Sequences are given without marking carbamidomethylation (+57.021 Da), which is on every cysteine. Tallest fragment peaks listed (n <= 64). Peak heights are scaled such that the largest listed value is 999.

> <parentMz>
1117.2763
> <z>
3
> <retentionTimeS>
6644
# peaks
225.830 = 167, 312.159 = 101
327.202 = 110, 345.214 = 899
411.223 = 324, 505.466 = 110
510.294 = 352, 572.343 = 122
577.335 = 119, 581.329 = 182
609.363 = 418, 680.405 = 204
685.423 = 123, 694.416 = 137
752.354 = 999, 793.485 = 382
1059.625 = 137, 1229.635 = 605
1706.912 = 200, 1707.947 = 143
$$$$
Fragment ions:
| m/z | ion |
|---|---|
| 312.159 | internal-PVD |
| 327.202 | y3-H2O |
| 345.214 | y3 |
| 411.223 | internal-PVDV |
| 510.294 | internal-PVDVV |
| 572.343 | y5 |
| 577.335 | b6-H2O |
| 609.363 | internal-PVDVVV |
| 685.423 | y6 |
| 694.416 | b7 |
| 793.485 | b8 |
| 1059.625 | y9 |
| 1229.635 | y23(2+) |
| 1706.912 | y15 |
Candidate peptides:
1) LVAPVDVVVPPGNTGLDPSQTSFFQVLNIPTK, 0.90
PTMs: none
Molecular formula: C154H245N37O46
Mass error: +3.0 ppm
Cleavages seen: 8 of 31
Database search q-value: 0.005
Source protein: 60S acidic ribosomal protein P0 (LOC101261521, A0A3Q7HH02)
Position in protein: 118-149
Taxon: Solanum lycopersicum
Stretches of unproven order: L1-V7, P10-D17, P18-F23, F24-V26, N28-I29, P30-K32

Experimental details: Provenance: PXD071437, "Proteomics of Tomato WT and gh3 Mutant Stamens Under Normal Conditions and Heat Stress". This sample is of Solanum lycopersicum origin. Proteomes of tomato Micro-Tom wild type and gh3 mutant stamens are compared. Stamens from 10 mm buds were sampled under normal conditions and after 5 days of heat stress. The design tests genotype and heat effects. The peptides result from digestion with trypsin. Note that the instrument was Q Exactive.